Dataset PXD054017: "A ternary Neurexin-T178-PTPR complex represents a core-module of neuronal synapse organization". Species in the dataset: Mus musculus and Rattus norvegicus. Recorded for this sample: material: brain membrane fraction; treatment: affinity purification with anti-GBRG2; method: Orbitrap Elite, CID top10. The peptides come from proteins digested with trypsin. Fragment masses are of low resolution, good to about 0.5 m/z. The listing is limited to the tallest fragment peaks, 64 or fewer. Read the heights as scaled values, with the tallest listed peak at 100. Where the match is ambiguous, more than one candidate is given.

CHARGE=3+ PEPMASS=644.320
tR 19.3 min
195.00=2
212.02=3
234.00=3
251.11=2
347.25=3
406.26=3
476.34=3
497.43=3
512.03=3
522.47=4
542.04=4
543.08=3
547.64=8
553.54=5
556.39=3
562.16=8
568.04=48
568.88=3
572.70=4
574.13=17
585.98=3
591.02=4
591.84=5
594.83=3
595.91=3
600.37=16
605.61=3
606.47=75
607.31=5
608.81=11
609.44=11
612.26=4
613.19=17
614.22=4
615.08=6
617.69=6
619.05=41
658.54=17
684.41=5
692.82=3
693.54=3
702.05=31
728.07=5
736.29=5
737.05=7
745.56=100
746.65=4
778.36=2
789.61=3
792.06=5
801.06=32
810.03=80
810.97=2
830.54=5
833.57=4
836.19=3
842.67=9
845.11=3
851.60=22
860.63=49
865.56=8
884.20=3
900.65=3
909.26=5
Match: NPTESSGNTGRPKEESLK
Est. probability: 99%
Elemental formula: C78H131N25O32
Intensity explained: 57%
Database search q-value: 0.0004
Precursor neutral mass: 1929.938 Da
Residues whose order the peaks leave open: G7-T9, G10-R11, P12-E14, S16-K18
Annotation: 212.02 -> b2; 347.25 -> y3; 476.34 -> y4; 522.47 -> y9²⁺; 574.13 -> y16³⁺; 606.47 -> y17³⁺; 658.54 -> y12²⁺; 702.05 -> y13²⁺; 745.56 -> y14²⁺; 801.06 -> y15-H2O²⁺; 810.03 -> y15²⁺; 830.54 -> y7; 851.60 -> y16-H2O²⁺; 860.63 -> y16²⁺